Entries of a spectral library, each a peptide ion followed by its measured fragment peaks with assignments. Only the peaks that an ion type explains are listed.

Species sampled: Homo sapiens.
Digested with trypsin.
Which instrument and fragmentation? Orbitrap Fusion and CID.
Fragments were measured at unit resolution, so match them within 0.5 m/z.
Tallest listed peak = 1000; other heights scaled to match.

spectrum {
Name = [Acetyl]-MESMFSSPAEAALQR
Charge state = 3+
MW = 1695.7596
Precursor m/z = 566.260
m_z 174.04, rel_int 20, id b1;
m_z 372.10, rel_int 22, id b3-H2O;
m_z 416.18, rel_int 98, id y3;
m_z 417.23, rel_int 31, id y3 isotope;
m_z 428.37, rel_int 87, id y8 2+;
m_z 472.15, rel_int 149, id y9 2+;
m_z 487.27, rel_int 88, id y4;
m_z 515.63, rel_int 157, id y10 2+;
m_z 521.16, rel_int 105, id b4;
m_z 589.19, rel_int 1000, id y11 2+;
m_z 605.89, rel_int 86, id b11 2+;
m_z 641.60, rel_int 94, id b12 2+;
m_z 668.17, rel_int 90, id b5;
m_z 698.04, rel_int 282, id y13 2+ or b13 2+;
m_z 755.27, rel_int 65, id b6;
m_z 762.31, rel_int 159, id y14 2+ or b14 2+
}
Match confidence: confident, 99%

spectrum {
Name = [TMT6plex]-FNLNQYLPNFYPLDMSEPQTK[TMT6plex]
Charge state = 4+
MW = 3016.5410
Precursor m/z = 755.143
m_z 351.75, rel_int 734, id y4 2+;
m_z 376.29, rel_int 149, id y1;
m_z 423.87, rel_int 171, id b5 2+;
m_z 477.33, rel_int 213, id y2;
m_z 478.28, rel_int 50, id y2 isotope;
m_z 491.40, rel_int 81, id b2;
m_z 505.60, rel_int 1000, id b6 2+;
m_z 561.94, rel_int 567, id b7 2+;
m_z 687.98, rel_int 247, id y10 2+;
m_z 702.42, rel_int 512, id y4;
m_z 703.54, rel_int 219, id y4 isotope;
m_z 718.36, rel_int 145, id b4;
m_z 740.94, rel_int 237, id b10 2+;
m_z 769.84, rel_int 178, id y11 2+;
m_z 846.47, rel_int 249, id b5;
m_z 948.43, rel_int 612, id y14 2+;
m_z 1009.52, rel_int 198, id b6;
m_z 1122.62, rel_int 634, id b7;
m_z 1123.67, rel_int 524, id b7 isotope;
m_z 1150.82, rel_int 116, id y17 2+
}
Match confidence: confident, 99%

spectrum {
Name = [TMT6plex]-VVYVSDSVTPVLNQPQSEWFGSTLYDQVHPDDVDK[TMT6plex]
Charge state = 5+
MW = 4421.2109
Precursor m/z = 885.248
m_z 329.23, rel_int 81, id b1;
m_z 376.33, rel_int 55, id y1;
m_z 428.26, rel_int 103, id b2;
m_z 590.44, rel_int 371, id y3;
m_z 690.49, rel_int 88, id b4;
m_z 691.36, rel_int 38, id b4 isotope;
m_z 698.97, rel_int 118, id y10 2+;
m_z 745.11, rel_int 117, id b12 2+ or y17-H2O 3+;
m_z 777.32, rel_int 42, id b5;
m_z 780.24, rel_int 400, id y11 2+;
m_z 837.15, rel_int 349, id y12 2+;
m_z 865.92, rel_int 172, id y20 3+ or b14 2+;
m_z 917.63, rel_int 54, id y6;
m_z 959.88, rel_int 375, id y15 2+;
m_z 961.52, rel_int 71, id b7-H2O;
m_z 1016.73, rel_int 83, id y24 3+;
m_z 1078.49, rel_int 160, id b8;
m_z 1079.53, rel_int 88, id b8 isotope;
m_z 1082.33, rel_int 1000, id y26 3+;
m_z 1115.99, rel_int 648, id y27 3+;
m_z 1179.69, rel_int 258, id b9 or b19 2+
}
Match confidence: confident, 99%

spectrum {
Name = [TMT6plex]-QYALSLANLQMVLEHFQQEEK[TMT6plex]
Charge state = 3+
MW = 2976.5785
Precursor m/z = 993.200
m_z 358.20, rel_int 141, id b1 or y1-H2O;
m_z 376.21, rel_int 212, id y1;
m_z 505.31, rel_int 170, id y2;
m_z 592.24, rel_int 304, id b3;
m_z 593.30, rel_int 125, id b3 isotope;
m_z 634.45, rel_int 254, id y3;
m_z 705.37, rel_int 413, id b4;
m_z 709.10, rel_int 113, id y9 2+;
m_z 731.98, rel_int 757, id b11 2+;
m_z 758.39, rel_int 108, id y10 2+;
m_z 762.35, rel_int 280, id y4;
m_z 775.38, rel_int 108, id b5-NH3;
m_z 781.84, rel_int 195, id b12 2+;
m_z 792.46, rel_int 223, id b5;
m_z 823.92, rel_int 114, id y11 2+;
m_z 872.55, rel_int 193, id y5-H2O;
m_z 873.46, rel_int 315, id y5-NH3;
m_z 890.72, rel_int 486, id y5;
m_z 905.38, rel_int 189, id b6;
m_z 906.36, rel_int 110, id b6 isotope;
m_z 971.42, rel_int 551, id b15 2+;
m_z 976.65, rel_int 391, id b7;
m_z 1037.50, rel_int 1000, id y6;
m_z 1038.48, rel_int 314, id y6 isotope;
m_z 1090.66, rel_int 297, id b8;
m_z 1093.66, rel_int 138, id y16 2+;
m_z 1108.61, rel_int 348, id b17 2+;
m_z 1137.03, rel_int 174, id y17 2+;
m_z 1172.89, rel_int 346, id b18 2+;
m_z 1174.63, rel_int 663, id y7;
m_z 1175.59, rel_int 516, id y7 isotope;
m_z 1203.70, rel_int 310, id b9;
m_z 1204.73, rel_int 109, id b9 isotope;
m_z 1285.67, rel_int 267, id y8-H2O;
m_z 1301.98, rel_int 743, id b20 2+;
m_z 1303.70, rel_int 515, id y8;
m_z 1304.70, rel_int 170, id y8 isotope;
m_z 1331.77, rel_int 204, id b10;
m_z 1416.80, rel_int 378, id y9;
m_z 1417.72, rel_int 276, id y9 isotope;
m_z 1462.74, rel_int 105, id b11;
m_z 1515.78, rel_int 113, id y10;
m_z 1561.79, rel_int 211, id b12;
m_z 1562.84, rel_int 138, id b12 isotope;
m_z 1804.04, rel_int 238, id b14;
m_z 1805.05, rel_int 163, id b14 isotope
}
Match confidence: confident, 99%